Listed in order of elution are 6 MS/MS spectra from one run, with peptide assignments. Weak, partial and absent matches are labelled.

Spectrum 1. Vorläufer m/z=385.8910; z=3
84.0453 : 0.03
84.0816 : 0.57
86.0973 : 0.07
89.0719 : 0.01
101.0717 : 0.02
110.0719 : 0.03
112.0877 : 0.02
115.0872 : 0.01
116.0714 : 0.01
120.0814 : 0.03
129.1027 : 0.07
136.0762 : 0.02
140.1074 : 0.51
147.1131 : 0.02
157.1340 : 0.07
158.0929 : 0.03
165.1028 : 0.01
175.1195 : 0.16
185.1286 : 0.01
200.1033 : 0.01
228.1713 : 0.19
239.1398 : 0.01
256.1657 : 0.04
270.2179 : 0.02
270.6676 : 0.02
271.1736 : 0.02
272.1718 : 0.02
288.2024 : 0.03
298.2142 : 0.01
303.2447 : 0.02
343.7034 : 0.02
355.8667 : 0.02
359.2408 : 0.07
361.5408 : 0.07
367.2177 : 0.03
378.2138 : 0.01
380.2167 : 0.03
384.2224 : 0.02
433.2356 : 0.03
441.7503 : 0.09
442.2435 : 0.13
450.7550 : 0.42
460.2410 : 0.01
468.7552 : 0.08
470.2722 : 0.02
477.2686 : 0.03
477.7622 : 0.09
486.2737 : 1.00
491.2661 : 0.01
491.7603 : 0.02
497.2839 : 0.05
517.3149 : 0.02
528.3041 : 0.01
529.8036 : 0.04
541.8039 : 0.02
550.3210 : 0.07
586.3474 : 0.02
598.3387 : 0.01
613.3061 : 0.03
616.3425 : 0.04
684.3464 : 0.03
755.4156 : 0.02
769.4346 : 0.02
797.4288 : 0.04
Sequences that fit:
  K[Propionyl]AQREQAIR: 75%
  [Propionyl]-KAQREQAIR: 15%
Peak identities under the best match:
84.0453 : 0.03 = imm(E-H2O)
84.0816 : 0.57 = ?
86.0973 : 0.07 = imm(L/I)
89.0719 : 0.01 = ?
101.0717 : 0.02 = imm(Q)
110.0719 : 0.03 = ?
112.0877 : 0.02 = imm(R-NH3)
115.0872 : 0.01 = ?
116.0714 : 0.01 = ?
120.0814 : 0.03 = ?
129.1027 : 0.07 = ?
136.0762 : 0.02 = ?
140.1074 : 0.51 = ?
147.1131 : 0.02 = ?
157.1340 : 0.07 = a(1)
158.0929 : 0.03 = y(1)-NH3
165.1028 : 0.01 = ?
175.1195 : 0.16 = y(1)
185.1286 : 0.01 = int. AI
200.1033 : 0.01 = int. AQ
228.1713 : 0.19 = a(2)
239.1398 : 0.01 = b(2)-NH3
256.1657 : 0.04 = b(2)
270.2179 : 0.02 = ?
270.6676 : 0.02 = b(4)++
271.1736 : 0.02 = y(2)-NH3
272.1718 : 0.02 = ?
288.2024 : 0.03 = y(2)
298.2142 : 0.01 = ?
303.2447 : 0.02 = ?
343.7034 : 0.02 = ?
355.8667 : 0.02 = ?
359.2408 : 0.07 = y(3)
361.5408 : 0.07 = ?
367.2177 : 0.03 = ?
378.2138 : 0.01 = y(6)-NH3++
380.2167 : 0.03 = prec-NH3+++
384.2224 : 0.02 = b(3)
433.2356 : 0.03 = ?
441.7503 : 0.09 = y(7)-H2O++
442.2435 : 0.13 = y(7)-NH3++
450.7550 : 0.42 = y(7)++
460.2410 : 0.01 = ?
468.7552 : 0.08 = ?
470.2722 : 0.02 = y(4)-NH3
477.2686 : 0.03 = y(8)-H2O++
477.7622 : 0.09 = y(8)-NH3++
486.2737 : 1.00 = y(8)++
491.2661 : 0.01 = ?
491.7603 : 0.02 = ?
497.2839 : 0.05 = ?
517.3149 : 0.02 = ?
528.3041 : 0.01 = ?
529.8036 : 0.04 = ?
541.8039 : 0.02 = ?
550.3210 : 0.07 = ?
586.3474 : 0.02 = ?
598.3387 : 0.01 = ?
613.3061 : 0.03 = ?
616.3425 : 0.04 = y(5)
684.3464 : 0.03 = ?
755.4156 : 0.02 = y(6)-NH3
769.4346 : 0.02 = a(6)
797.4288 : 0.04 = b(6)

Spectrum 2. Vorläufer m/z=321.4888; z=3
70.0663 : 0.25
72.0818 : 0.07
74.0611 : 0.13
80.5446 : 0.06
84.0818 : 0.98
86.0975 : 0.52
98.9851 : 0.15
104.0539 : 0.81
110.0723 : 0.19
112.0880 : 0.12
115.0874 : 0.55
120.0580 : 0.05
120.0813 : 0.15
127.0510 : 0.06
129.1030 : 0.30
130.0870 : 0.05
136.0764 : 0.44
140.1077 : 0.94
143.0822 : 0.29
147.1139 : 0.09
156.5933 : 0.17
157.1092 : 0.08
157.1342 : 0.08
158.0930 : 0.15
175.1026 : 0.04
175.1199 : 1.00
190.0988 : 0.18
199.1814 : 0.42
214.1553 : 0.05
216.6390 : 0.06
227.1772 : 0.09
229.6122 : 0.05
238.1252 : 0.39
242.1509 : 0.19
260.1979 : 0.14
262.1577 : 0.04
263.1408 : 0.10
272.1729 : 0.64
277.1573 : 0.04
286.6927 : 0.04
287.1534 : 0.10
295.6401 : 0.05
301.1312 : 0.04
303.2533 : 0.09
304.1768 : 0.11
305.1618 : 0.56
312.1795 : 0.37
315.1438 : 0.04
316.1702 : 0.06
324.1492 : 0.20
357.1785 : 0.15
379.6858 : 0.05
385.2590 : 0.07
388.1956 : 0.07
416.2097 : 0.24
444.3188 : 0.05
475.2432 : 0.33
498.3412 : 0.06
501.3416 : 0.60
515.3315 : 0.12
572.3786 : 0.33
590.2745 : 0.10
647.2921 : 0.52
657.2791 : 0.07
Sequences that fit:
  MK[Propionyl]GDYHR: 90%
Formula: C41H63N13O12S
Calculated mass: 961.4440 Da
Mass error: +0.6 ppm
Backbone bonds with an ion: 6 of 6
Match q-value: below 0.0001
Order not shown by the fragments: none
Peak identities:
70.0663 : 0.25 = ?
72.0818 : 0.07 = ?
74.0611 : 0.13 = ?
80.5446 : 0.06 = ?
84.0818 : 0.98 = ?
86.0975 : 0.52 = ?
98.9851 : 0.15 = ?
104.0539 : 0.81 = imm(M)
110.0723 : 0.19 = imm(H)
112.0880 : 0.12 = imm(R-NH3)
115.0874 : 0.55 = ?
120.0580 : 0.05 = ?
120.0813 : 0.15 = ?
127.0510 : 0.06 = ?
129.1030 : 0.30 = ?
130.0870 : 0.05 = ?
136.0764 : 0.44 = imm(Y)
140.1077 : 0.94 = ?
143.0822 : 0.29 = ?
147.1139 : 0.09 = ?
156.5933 : 0.17 = y(2)++
157.1092 : 0.08 = y(1)-H2O
157.1342 : 0.08 = ?
158.0930 : 0.15 = y(1)-NH3
175.1026 : 0.04 = ?
175.1199 : 1.00 = y(1)
190.0988 : 0.18 = ?
199.1814 : 0.42 = ?
214.1553 : 0.05 = ?
216.6390 : 0.06 = ?
227.1772 : 0.09 = ?
229.6122 : 0.05 = y(3)-NH3++
238.1252 : 0.39 = y(3)++
242.1509 : 0.19 = ?
260.1979 : 0.14 = ?
262.1577 : 0.04 = ?
263.1408 : 0.10 = ?
272.1729 : 0.64 = ?
277.1573 : 0.04 = ?
286.6927 : 0.04 = ?
287.1534 : 0.10 = ?
295.6401 : 0.05 = y(4)++
301.1312 : 0.04 = ?
303.2533 : 0.09 = ?
304.1768 : 0.11 = ?
305.1618 : 0.56 = ?
312.1795 : 0.37 = y(2)
315.1438 : 0.04 = y(5)-H2O++
316.1702 : 0.06 = b(2)
324.1492 : 0.20 = y(5)++
357.1785 : 0.15 = int. K[Propionyl]GD
379.6858 : 0.05 = ?
385.2590 : 0.07 = ?
388.1956 : 0.07 = ?
416.2097 : 0.24 = y(6)++
444.3188 : 0.05 = ?
475.2432 : 0.33 = y(3)
498.3412 : 0.06 = ?
501.3416 : 0.60 = ?
515.3315 : 0.12 = ?
572.3786 : 0.33 = ?
590.2745 : 0.10 = y(4)
647.2921 : 0.52 = y(5)
657.2791 : 0.07 = ?

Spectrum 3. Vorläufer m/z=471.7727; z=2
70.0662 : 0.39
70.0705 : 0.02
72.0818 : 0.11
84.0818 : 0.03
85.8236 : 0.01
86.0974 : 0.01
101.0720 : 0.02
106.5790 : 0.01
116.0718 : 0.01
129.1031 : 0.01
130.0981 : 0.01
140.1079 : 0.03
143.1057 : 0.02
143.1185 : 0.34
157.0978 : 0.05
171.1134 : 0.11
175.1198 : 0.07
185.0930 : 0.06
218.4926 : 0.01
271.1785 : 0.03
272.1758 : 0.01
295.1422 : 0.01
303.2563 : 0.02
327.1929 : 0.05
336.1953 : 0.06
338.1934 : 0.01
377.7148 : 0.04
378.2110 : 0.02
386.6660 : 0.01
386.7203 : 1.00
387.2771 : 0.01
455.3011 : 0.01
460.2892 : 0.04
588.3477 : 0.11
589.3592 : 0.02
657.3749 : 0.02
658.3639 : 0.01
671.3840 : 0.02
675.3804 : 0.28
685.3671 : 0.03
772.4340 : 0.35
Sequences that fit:
  AVPSQK[Propionyl]RT: 85%
Formula: C40H71N13O13
Calculated mass: 941.5294 Da
Mass error: +1.5 ppm
Backbone bonds with an ion: 4 of 7
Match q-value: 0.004
Order not shown by the fragments: A1-V2, K6-T8
Peak identities:
70.0662 : 0.39 = imm(P)
70.0705 : 0.02 = ?
72.0818 : 0.11 = imm(V)
84.0818 : 0.03 = ?
85.8236 : 0.01 = ?
86.0974 : 0.01 = ?
101.0720 : 0.02 = imm(Q)
106.5790 : 0.01 = ?
116.0718 : 0.01 = ?
129.1031 : 0.01 = ?
130.0981 : 0.01 = ?
140.1079 : 0.03 = ?
143.1057 : 0.02 = ?
143.1185 : 0.34 = a(2)
157.0978 : 0.05 = int. PS-CO
171.1134 : 0.11 = b(2)
175.1198 : 0.07 = ?
185.0930 : 0.06 = int. PS
218.4926 : 0.01 = ?
271.1785 : 0.03 = ?
272.1758 : 0.01 = ?
295.1422 : 0.01 = ?
303.2563 : 0.02 = ?
327.1929 : 0.05 = ?
336.1953 : 0.06 = ?
338.1934 : 0.01 = y(5)++
377.7148 : 0.04 = y(6)-H2O++
378.2110 : 0.02 = y(6)-NH3++
386.6660 : 0.01 = ?
386.7203 : 1.00 = y(6)++
387.2771 : 0.01 = ?
455.3011 : 0.01 = ?
460.2892 : 0.04 = y(3)
588.3477 : 0.11 = y(4)
589.3592 : 0.02 = ?
657.3749 : 0.02 = y(5)-H2O
658.3639 : 0.01 = ?
671.3840 : 0.02 = ?
675.3804 : 0.28 = y(5)
685.3671 : 0.03 = ?
772.4340 : 0.35 = y(6)

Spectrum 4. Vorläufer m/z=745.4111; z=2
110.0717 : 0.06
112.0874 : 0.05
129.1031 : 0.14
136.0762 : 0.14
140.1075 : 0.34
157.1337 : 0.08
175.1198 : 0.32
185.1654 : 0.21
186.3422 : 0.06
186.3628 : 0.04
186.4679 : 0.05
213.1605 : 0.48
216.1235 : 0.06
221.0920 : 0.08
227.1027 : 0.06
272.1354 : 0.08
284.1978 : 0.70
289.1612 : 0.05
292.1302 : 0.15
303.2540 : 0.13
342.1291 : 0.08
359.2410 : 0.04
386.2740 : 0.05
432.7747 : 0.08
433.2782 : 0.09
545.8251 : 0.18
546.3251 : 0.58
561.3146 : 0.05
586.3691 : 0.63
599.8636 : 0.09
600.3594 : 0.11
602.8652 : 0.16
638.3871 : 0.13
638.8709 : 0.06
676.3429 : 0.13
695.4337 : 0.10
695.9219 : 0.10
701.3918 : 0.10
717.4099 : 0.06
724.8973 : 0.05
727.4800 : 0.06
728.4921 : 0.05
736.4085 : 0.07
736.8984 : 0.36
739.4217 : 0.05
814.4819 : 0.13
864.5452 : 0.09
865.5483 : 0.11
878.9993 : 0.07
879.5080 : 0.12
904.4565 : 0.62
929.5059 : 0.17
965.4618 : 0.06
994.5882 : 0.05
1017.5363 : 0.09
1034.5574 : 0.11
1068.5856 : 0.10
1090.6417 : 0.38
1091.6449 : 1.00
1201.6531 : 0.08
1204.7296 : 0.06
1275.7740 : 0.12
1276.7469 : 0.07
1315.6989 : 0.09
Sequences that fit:
  YGAIRDIDLK[Propionyl]NR: 90%
Formula: C65H108N20O20
Calculated mass: 1488.8049 Da
Mass error: +1.9 ppm
Backbone bonds with an ion: 9 of 11
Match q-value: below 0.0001
Order not shown by the fragments: Y1-G2, I4-R5
Peak identities:
110.0717 : 0.06 = ?
112.0874 : 0.05 = imm(R-NH3)
129.1031 : 0.14 = ?
136.0762 : 0.14 = imm(Y)
140.1075 : 0.34 = ?
157.1337 : 0.08 = ?
175.1198 : 0.32 = y(1)
185.1654 : 0.21 = ?
186.3422 : 0.06 = ?
186.3628 : 0.04 = ?
186.4679 : 0.05 = ?
213.1605 : 0.48 = ?
216.1235 : 0.06 = ?
221.0920 : 0.08 = b(2)
227.1027 : 0.06 = ?
272.1354 : 0.08 = y(2)-NH3
284.1978 : 0.70 = ?
289.1612 : 0.05 = y(2)
292.1302 : 0.15 = b(3)
303.2540 : 0.13 = ?
342.1291 : 0.08 = ?
359.2410 : 0.04 = ?
386.2740 : 0.05 = ?
432.7747 : 0.08 = ?
433.2782 : 0.09 = ?
545.8251 : 0.18 = ?
546.3251 : 0.58 = ?
561.3146 : 0.05 = b(5)
586.3691 : 0.63 = y(4)
599.8636 : 0.09 = ?
600.3594 : 0.11 = ?
602.8652 : 0.16 = ?
638.3871 : 0.13 = ?
638.8709 : 0.06 = ?
676.3429 : 0.13 = b(6)
695.4337 : 0.10 = ?
695.9219 : 0.10 = ?
701.3918 : 0.10 = y(5)
717.4099 : 0.06 = ?
724.8973 : 0.05 = ?
727.4800 : 0.06 = ?
728.4921 : 0.05 = ?
736.4085 : 0.07 = prec-H2O++
736.8984 : 0.36 = prec-NH3++
739.4217 : 0.05 = ?
814.4819 : 0.13 = y(6)
864.5452 : 0.09 = ?
865.5483 : 0.11 = ?
878.9993 : 0.07 = ?
879.5080 : 0.12 = ?
904.4565 : 0.62 = b(8)
929.5059 : 0.17 = y(7)
965.4618 : 0.06 = ?
994.5882 : 0.05 = ?
1017.5363 : 0.09 = b(9)
1034.5574 : 0.11 = ?
1068.5856 : 0.10 = y(8)-NH3
1090.6417 : 0.38 = ?
1091.6449 : 1.00 = ?
1201.6531 : 0.08 = b(10)
1204.7296 : 0.06 = ?
1275.7740 : 0.12 = ?
1276.7469 : 0.07 = ?
1315.6989 : 0.09 = b(11)

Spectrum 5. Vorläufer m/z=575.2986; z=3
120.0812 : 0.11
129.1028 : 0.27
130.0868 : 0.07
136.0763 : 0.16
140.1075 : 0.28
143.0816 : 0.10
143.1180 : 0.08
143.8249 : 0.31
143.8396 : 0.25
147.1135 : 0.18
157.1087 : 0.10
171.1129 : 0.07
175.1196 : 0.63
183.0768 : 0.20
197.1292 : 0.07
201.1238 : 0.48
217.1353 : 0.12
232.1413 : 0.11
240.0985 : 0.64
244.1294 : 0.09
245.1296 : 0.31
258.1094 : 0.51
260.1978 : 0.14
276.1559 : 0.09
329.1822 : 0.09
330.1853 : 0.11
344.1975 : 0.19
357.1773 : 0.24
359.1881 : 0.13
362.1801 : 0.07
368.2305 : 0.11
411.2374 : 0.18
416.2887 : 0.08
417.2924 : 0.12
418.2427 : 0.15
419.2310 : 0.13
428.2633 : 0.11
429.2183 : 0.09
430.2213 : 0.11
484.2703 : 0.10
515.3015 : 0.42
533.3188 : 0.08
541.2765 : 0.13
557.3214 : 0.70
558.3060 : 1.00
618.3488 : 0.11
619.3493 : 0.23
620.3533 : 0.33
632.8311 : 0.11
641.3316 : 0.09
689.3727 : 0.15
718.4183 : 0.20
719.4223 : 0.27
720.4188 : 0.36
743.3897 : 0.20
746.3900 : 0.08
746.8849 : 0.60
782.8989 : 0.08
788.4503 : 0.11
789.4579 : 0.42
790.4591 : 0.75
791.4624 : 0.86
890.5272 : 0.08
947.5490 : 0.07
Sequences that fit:
  AAQASDLEK[Propionyl]IHLDEK: 30%
Peak identities:
120.0812 : 0.11 = ?
129.1028 : 0.27 = y(1)-H2O
130.0868 : 0.07 = y(1)-NH3
136.0763 : 0.16 = ?
140.1075 : 0.28 = ?
143.0816 : 0.10 = b(2)
143.1180 : 0.08 = ?
143.8249 : 0.31 = ?
143.8396 : 0.25 = ?
147.1135 : 0.18 = y(1)
157.1087 : 0.10 = ?
171.1129 : 0.07 = ?
175.1196 : 0.63 = ?
183.0768 : 0.20 = ?
197.1292 : 0.07 = ?
201.1238 : 0.48 = ?
217.1353 : 0.12 = ?
232.1413 : 0.11 = ?
240.0985 : 0.64 = ?
244.1294 : 0.09 = ?
245.1296 : 0.31 = ?
258.1094 : 0.51 = ?
260.1978 : 0.14 = ?
276.1559 : 0.09 = y(2)
329.1822 : 0.09 = ?
330.1853 : 0.11 = ?
344.1975 : 0.19 = ?
357.1773 : 0.24 = ?
359.1881 : 0.13 = ?
362.1801 : 0.07 = ?
368.2305 : 0.11 = ?
411.2374 : 0.18 = ?
416.2887 : 0.08 = ?
417.2924 : 0.12 = ?
418.2427 : 0.15 = ?
419.2310 : 0.13 = ?
428.2633 : 0.11 = ?
429.2183 : 0.09 = ?
430.2213 : 0.11 = ?
484.2703 : 0.10 = ?
515.3015 : 0.42 = ?
533.3188 : 0.08 = ?
541.2765 : 0.13 = ?
557.3214 : 0.70 = ?
558.3060 : 1.00 = ?
618.3488 : 0.11 = ?
619.3493 : 0.23 = ?
620.3533 : 0.33 = ?
632.8311 : 0.11 = ?
641.3316 : 0.09 = y(5)
689.3727 : 0.15 = ?
718.4183 : 0.20 = ?
719.4223 : 0.27 = ?
720.4188 : 0.36 = ?
743.3897 : 0.20 = ?
746.3900 : 0.08 = ?
746.8849 : 0.60 = ?
782.8989 : 0.08 = y(13)-NH3++
788.4503 : 0.11 = ?
789.4579 : 0.42 = ?
790.4591 : 0.75 = ?
791.4624 : 0.86 = ?
890.5272 : 0.08 = ?
947.5490 : 0.07 = ?

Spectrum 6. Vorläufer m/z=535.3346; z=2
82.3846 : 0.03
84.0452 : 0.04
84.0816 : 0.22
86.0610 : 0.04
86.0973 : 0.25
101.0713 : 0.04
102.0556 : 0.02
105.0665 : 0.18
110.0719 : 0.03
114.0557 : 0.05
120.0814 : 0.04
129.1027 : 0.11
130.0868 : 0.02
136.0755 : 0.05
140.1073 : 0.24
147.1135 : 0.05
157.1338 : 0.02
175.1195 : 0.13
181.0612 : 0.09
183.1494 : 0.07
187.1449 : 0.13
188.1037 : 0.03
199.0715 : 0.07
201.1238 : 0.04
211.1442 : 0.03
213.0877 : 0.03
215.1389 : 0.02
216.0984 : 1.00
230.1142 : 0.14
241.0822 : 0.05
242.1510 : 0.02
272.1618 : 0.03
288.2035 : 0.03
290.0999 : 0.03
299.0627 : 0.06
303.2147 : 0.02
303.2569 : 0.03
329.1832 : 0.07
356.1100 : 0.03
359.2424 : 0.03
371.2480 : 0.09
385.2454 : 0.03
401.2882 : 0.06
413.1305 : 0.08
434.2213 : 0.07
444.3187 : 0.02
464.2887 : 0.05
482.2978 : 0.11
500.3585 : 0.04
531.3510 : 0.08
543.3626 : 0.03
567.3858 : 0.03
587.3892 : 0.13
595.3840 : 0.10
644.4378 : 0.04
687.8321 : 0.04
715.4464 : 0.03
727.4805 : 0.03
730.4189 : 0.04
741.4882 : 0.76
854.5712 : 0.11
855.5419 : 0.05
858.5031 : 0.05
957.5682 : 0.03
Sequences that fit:
  SQIPLSK[Propionyl]IK: 90%
Formula: C49H88N12O14
Calculated mass: 1068.6543 Da
Mass error: +0.3 ppm
Backbone bonds with an ion: 6 of 8
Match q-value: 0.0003
Order not shown by the fragments: S1-Q2, K7-I8
Peak identities:
82.3846 : 0.03 = ?
84.0452 : 0.04 = imm(Q-NH3)
84.0816 : 0.22 = imm(K-NH3)
86.0610 : 0.04 = ?
86.0973 : 0.25 = imm(L/I)
101.0713 : 0.04 = imm(Q)
102.0556 : 0.02 = ?
105.0665 : 0.18 = ?
110.0719 : 0.03 = ?
114.0557 : 0.05 = ?
120.0814 : 0.04 = ?
129.1027 : 0.11 = y(1)-H2O
130.0868 : 0.02 = y(1)-NH3
136.0755 : 0.05 = ?
140.1073 : 0.24 = ?
147.1135 : 0.05 = y(1)
157.1338 : 0.02 = ?
175.1195 : 0.13 = ?
181.0612 : 0.09 = ?
183.1494 : 0.07 = int. IP-CO
187.1449 : 0.13 = ?
188.1037 : 0.03 = a(2)
199.0715 : 0.07 = b(2)-NH3
201.1238 : 0.04 = int. LS
211.1442 : 0.03 = int. IP
213.0877 : 0.03 = ?
215.1389 : 0.02 = ?
216.0984 : 1.00 = b(2)
230.1142 : 0.14 = ?
241.0822 : 0.05 = ?
242.1510 : 0.02 = int. QI
272.1618 : 0.03 = int. SK[Propionyl]
288.2035 : 0.03 = ?
290.0999 : 0.03 = ?
299.0627 : 0.06 = ?
303.2147 : 0.02 = ?
303.2569 : 0.03 = ?
329.1832 : 0.07 = b(3)
356.1100 : 0.03 = ?
359.2424 : 0.03 = ?
371.2480 : 0.09 = y(6)++
385.2454 : 0.03 = int. LSK[Propionyl]
401.2882 : 0.06 = ?
413.1305 : 0.08 = ?
434.2213 : 0.07 = ?
444.3187 : 0.02 = y(3)
464.2887 : 0.05 = ?
482.2978 : 0.11 = int. PLSK[Propionyl]
500.3585 : 0.04 = ?
531.3510 : 0.08 = y(4)
543.3626 : 0.03 = ?
567.3858 : 0.03 = ?
587.3892 : 0.13 = ?
595.3840 : 0.10 = int. PLSK[Propionyl]I
644.4378 : 0.04 = y(5)
687.8321 : 0.04 = ?
715.4464 : 0.03 = ?
727.4805 : 0.03 = ?
730.4189 : 0.04 = ?
741.4882 : 0.76 = y(6)
854.5712 : 0.11 = y(7)
855.5419 : 0.05 = ?
858.5031 : 0.05 = ?
957.5682 : 0.03 = ?

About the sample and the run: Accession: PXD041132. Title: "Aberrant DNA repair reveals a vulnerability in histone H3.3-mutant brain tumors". Biological source: Homo sapiens. Total extracts run on SDS-PAGE; histone and SNAP-H3.3 bands excised, propionylated, trypsin digested, C8 StageTip cleaned; C18 nanoLC 50-min gradient, Q Exactive HF DDA top10. Sample conditions: strain: U2OS; material: cells (histone gel bands from total extract). The proteins underwent trypsin digestion. The mass spectrometer used was Q Exactive HF, with HCD as the fragmentation method.